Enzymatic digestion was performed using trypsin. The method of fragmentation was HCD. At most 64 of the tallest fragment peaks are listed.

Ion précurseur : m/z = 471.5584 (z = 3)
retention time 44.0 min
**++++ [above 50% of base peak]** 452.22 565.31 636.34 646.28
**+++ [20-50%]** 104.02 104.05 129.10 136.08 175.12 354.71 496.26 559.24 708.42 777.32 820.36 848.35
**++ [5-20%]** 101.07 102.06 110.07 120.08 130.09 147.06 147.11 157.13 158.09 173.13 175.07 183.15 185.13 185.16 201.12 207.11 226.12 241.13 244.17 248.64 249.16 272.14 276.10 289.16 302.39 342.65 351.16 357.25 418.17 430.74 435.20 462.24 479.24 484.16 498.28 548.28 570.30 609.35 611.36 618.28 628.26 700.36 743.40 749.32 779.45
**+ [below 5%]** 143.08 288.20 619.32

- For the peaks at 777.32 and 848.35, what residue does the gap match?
  That is a gap of 71.03, so it matches alanine (A) (residue mass 71.04).

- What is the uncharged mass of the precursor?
  The calculation (m/z − 1.00728) × 3 returns 1411.653 Da.

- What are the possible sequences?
  TREGDSMALYNR 99%

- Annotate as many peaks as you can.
  102.06 -> Imm-E | 104.05 -> Imm-M | 136.08 -> Imm-Y | 157.13 -> AL-CO internal | 158.09 -> y1-NH3 | 175.12 -> y1 | 185.13 -> AL internal | 241.13 -> b2-NH3 | 272.14 -> y2-NH3 | 289.16 -> y2 | 435.20 -> y3-NH3 | 452.22 -> y3 | 479.24 -> MALY internal | 548.28 -> y4-NH3 | 559.24 -> b5 | 565.31 -> y4 | 618.28 -> a6 | 619.32 -> y5-NH3 | 628.26 -> b6-H2O | 636.34 -> y5 | 646.28 -> b6 | 749.32 -> a7 | 777.32 -> b7 | 820.36 -> a8 | 848.35 -> b8

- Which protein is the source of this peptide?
  Ryanodine receptor 2 (Ryr2, E9Q401, Mus musculus), residues 2791 to 2802 (shared; other genes: 1).

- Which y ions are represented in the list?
  y1, y2, y3, y4 and y5.

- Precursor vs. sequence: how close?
  The theoretical m/z is 471.5577, which gives an error of +1.4 ppm.

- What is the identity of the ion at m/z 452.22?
  That peak, m/z 452.22, is y3: the last 3 residues (YNR), charge 1+.